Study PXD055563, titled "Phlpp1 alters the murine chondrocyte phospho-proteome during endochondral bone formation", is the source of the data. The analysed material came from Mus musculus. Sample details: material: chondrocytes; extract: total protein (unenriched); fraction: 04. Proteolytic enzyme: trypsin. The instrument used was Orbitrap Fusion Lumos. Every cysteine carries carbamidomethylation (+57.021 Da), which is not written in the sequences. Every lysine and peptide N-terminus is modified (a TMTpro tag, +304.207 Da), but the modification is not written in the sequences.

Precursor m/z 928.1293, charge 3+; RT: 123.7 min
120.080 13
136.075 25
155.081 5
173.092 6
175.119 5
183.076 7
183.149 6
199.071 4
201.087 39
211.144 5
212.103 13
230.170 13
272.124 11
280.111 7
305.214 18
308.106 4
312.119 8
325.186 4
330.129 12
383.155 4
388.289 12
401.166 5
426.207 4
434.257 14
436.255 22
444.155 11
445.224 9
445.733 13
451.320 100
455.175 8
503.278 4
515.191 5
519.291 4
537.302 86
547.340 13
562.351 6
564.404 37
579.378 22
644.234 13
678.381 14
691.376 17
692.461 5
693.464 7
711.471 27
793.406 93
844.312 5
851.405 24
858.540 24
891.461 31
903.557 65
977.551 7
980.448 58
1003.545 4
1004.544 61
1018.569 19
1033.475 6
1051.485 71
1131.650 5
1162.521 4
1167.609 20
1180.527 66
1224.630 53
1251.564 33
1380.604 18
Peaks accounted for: imm. F = 120.080, internal PG = 155.081, internal EA-CO = 173.092, internal EA-H2O = 183.076, internal EA = 201.087, internal AEA = 272.124, internal CF-CO = 280.111, tag ion = 305.214, internal CF = 308.106, internal EAE-H2O = 312.119, internal EAE = 330.129, internal EAEA = 401.166, b(1) = 436.255, internal PGCE = 444.155, y(1) = 451.320, internal CFF = 455.175, internal PGCEA = 515.191, b(2)-H2O = 519.291, b(2) = 537.302, y(2) = 564.404, internal PGCEAE = 644.234, b(4) = 691.376, y(3)-H2O = 693.464, y(3) = 711.471, b(5) = 851.405, y(4) = 858.540, b(6) = 980.448, y(5) = 1018.569, b(7)-H2O = 1033.475, b(7) = 1051.485, y(6) = 1131.650, b(8)-H2O = 1162.521, b(8) = 1180.527, b(9) = 1251.564, b(10) = 1380.604
Putative IDs:
1. MTPGCEAEAEAEALCFFIK | 99%
Modified residues: only the fixed ones
Molecular formula: C110[13C]14H194N24[15N]4O37S3
Precursor mass error: -0.4 ppm
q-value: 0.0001
Protein: Fatty acid synthase (Fasn, P19096)
Position in protein: 2348-2366
Protein's organism: Mus musculus
Residues the ladder does not order: P3-G4, A11-A13
Likely interfering peptide: EIMDPLYGIAEVEIPNIQK (3+, m/z 927.52): b(2) = 547.340, y(2) = 579.378, b(3) = 678.381, y(3) = 692.461, b(4) = 793.406, y(5) = 903.557, b(6) = 1003.545